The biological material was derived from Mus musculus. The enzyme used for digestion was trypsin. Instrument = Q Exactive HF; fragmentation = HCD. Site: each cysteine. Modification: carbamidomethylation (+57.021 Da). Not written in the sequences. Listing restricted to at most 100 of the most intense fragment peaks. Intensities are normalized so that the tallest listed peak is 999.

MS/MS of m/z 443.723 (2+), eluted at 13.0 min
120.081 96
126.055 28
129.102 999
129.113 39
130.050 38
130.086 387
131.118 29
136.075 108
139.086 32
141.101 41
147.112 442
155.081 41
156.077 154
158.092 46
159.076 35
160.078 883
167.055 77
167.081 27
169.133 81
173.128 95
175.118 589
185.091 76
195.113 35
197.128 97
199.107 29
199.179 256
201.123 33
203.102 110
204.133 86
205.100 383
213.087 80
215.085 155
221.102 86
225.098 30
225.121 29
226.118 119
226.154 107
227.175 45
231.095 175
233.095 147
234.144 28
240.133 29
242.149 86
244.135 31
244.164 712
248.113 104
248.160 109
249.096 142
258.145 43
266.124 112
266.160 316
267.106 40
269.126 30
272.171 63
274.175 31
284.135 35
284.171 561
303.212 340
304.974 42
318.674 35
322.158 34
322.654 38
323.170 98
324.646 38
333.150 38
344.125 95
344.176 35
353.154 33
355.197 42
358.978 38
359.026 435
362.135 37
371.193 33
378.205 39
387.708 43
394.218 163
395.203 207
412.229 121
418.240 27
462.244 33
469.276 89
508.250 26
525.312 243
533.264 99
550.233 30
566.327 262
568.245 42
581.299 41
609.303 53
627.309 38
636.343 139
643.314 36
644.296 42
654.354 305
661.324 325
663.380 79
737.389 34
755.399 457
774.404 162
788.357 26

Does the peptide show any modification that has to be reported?
The answer is no.

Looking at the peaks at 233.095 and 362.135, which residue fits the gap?
Observed difference: 129.040. Matching residue: glutamate (E). Residue mass: 129.043.

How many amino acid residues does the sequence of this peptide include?
The peptide has 7 residues.

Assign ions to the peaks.
| m/z | ion |
|---|---|
| 147.112 | y1 |
| 284.171 | y2 |
| 412.229 | y3 |
| 525.312 | y4 |
| 654.354 | y5 |
| 755.399 | y6 |
| 378.205 | y6++ |
| 233.095 | b2 |
| 362.135 | b3 |
| 129.102 | y1-H2O |
| 130.086 | y1-NH3 |
| 266.160 | y2-H2O |
| 394.218 | y3-H2O |
| 395.203 | y3-NH3 |
| 636.343 | y5-H2O |
| 318.674 | y5-H2O++ |
| 737.389 | y6-H2O |
| 215.085 | b2-H2O |
| 344.125 | b3-H2O |
| 205.100 | a2 |
| 371.193 | int. EIQ |
| 508.250 | int. EIQH |

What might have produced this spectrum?
MTEIQHK
Probability: 0.99
Lower-ranked matches: nothing close